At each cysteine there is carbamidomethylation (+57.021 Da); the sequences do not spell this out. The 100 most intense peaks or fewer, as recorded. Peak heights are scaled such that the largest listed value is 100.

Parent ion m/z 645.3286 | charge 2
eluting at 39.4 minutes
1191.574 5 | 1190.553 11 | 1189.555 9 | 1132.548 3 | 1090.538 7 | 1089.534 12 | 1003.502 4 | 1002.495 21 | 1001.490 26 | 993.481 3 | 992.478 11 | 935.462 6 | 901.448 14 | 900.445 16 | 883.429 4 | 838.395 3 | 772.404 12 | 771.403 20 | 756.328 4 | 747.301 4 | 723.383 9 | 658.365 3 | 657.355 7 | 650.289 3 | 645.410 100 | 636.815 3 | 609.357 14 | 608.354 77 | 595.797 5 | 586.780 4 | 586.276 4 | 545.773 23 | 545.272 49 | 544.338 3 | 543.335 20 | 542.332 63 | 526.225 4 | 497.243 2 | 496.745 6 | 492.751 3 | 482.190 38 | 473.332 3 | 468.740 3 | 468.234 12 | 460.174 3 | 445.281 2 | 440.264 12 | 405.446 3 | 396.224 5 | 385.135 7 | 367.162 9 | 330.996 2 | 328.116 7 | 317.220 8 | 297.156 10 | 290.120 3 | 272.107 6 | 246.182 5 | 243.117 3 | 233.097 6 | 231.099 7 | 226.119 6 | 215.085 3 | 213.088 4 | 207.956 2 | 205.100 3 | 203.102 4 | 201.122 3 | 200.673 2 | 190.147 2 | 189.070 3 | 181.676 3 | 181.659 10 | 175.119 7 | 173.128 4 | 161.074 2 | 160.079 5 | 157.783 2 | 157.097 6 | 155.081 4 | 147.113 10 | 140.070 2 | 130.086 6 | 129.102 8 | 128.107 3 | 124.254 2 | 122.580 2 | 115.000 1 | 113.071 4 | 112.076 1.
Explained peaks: y1 +R = 175.119; y4 +PPA = 440.264; y6 +PA = 608.354; y7 +D = 723.383; y9 +PD = 935.462; y9 2+ = 468.234; y10 +G = 992.478; y10 2+ = 496.745; y11 +P = 1089.534; y11 2+ = 545.272; y12 2+ +T = 595.797; b2 +VT = 201.122; a2 = 173.128; prec-NH3 2+ = 636.815; int(PDD) = 328.116; int(PGPD) = 367.162; int(GPDD) = 385.135; int(PGPDD) = 482.190; y9 2+ M+1 = 468.740; y10 2+ M+1 = 497.243; y11 2+ M+1 = 545.773; y6 M+1 = 609.357; y10 M+1 = 993.481; y11 M+1 = 1090.538
Candidate sequences:
* VTPGPDDPAPPAR, 0.99
Modifications: none | Elemental formula: C56H88N16O19 | Precursor error: +1.1 ppm | Matched intensity: 38% | Backbone bonds with an ion: 8 of 12 | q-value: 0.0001 | Taxon: Mycobacterium tuberculosis | Measured neutral mass: 1288.643 Da | Residues whose order the peaks leave open: P5-D6, P8-A9, P10-A12
Probable second peptide in the scan: VGMTENDPQAVK, charge 2, m/z 644.81; its peaks: y1 = 147.113; b2 = 157.097; y2 = 246.182; y3 = 317.220; y4 = 445.281; y5 = 542.332; y6 = 657.355; b7 = 747.301; y7 = 771.403; y8 = 900.445; y9 = 1001.490; y11 = 1189.555

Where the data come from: Sample species: Mycobacterium tuberculosis H37Rv. The proteins were cleaved with trypsin. The data come from Orbitrap Eclipse.